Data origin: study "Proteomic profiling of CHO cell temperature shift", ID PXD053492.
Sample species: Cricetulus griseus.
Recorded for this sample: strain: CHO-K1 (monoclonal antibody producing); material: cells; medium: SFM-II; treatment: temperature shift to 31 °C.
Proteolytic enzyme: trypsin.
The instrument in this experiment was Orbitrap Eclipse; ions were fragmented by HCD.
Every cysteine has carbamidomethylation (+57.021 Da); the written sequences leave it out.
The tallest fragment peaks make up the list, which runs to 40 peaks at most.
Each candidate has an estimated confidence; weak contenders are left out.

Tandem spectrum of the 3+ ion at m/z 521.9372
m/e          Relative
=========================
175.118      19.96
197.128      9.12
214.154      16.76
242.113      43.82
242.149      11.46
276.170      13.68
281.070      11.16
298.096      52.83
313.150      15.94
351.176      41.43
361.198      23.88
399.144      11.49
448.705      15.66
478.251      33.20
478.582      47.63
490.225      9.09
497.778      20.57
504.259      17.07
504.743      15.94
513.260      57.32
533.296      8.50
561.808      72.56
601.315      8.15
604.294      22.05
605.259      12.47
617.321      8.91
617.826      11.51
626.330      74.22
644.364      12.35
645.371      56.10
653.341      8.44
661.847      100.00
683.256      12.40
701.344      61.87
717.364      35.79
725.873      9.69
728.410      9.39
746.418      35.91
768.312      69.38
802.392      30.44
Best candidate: (ac)-AQAEGAGHRPLATSR 99%
Mods: acetylation on the N-terminus
Chemical formula: C64H106N24O22
Calculated monoisotopic mass: 1562.7914 Da
Mass error: -1.0 ppm
Share of listed intensity explained: 39%
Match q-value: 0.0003
Observed mass: 1562.790 Da
Ions assigned: 661.847 y13++; 626.330 y12++; 561.808 y11++; 242.113 b2; 717.364 y14-NH3++; 497.778 y9++; 175.118 y1; 313.150 b3; 644.364 y6; 617.826 y12-H2O++ isotope; 725.873 y14++; 617.321 y12-H2O++; 533.296 y10++; 653.341 y13-NH3++